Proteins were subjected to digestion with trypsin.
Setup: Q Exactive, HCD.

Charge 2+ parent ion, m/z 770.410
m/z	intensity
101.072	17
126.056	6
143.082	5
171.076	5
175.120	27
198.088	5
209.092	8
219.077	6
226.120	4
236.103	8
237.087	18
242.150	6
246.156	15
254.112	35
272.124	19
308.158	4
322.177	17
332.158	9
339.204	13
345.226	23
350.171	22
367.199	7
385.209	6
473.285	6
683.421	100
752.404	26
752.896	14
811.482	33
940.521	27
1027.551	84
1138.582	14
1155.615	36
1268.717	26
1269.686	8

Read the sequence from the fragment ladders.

In neutral form, the 2+ precursor at m/z 770.410 has a mass of 1538.805 Da.

y series, C-terminal end first, starting from the mass of water plus a proton (19.018):
y1 175.120: +156.102 = R
y2 246.156: +71.036 = A
y3 345.226: +99.070 = V
y4 473.285: +128.059 = Q
y6 683.421: +210.136 = a gap consistent with L/I + P
y7 811.482: +128.061 = Q
y8 940.521: +129.039 = E
y9 1027.551: +87.030 = S
y10 1155.615: +128.064 = Q
Delta mass, final y ion to intact peptide (MH+): 384.20 = a gap, left open

Series: b; read from: N-terminus; start: a proton (1.007):
b1 171.076: +170.069 = Q with the terminal +42.01
b2 272.124: +101.048 = T
b3 385.209: +113.085 = L/I

The steps fix (+42.01)-QTLQSEQ<gap 210.136>QVAR, where a mass stands for residues that they leave open. Read L as L or I.

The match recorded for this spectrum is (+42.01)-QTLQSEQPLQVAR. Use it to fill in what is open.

PL weighs 210.137, for the gap of 210.136.
The whole peptide comes to 1538.805 Da, against 1538.805 measured.

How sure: 0.90
Peak identities: 101.072 [imm(Q)]; 143.082 [a1]; 171.076 [b1]; 175.120 [y1]; 226.120 [int(QP)]; 242.150 [int(LQ)]; 246.156 [y2]; 254.112 [b2-H2O]; 272.124 [b2]; 339.204 [int(QPL)]; 345.226 [y3]; 367.199 [b3-H2O]; 385.209 [b3]; 473.285 [y4]; 683.421 [y6]; 811.482 [y7]; 940.521 [y8]; 1027.551 [y9]; 1138.582 [y10-NH3]; 1155.615 [y10]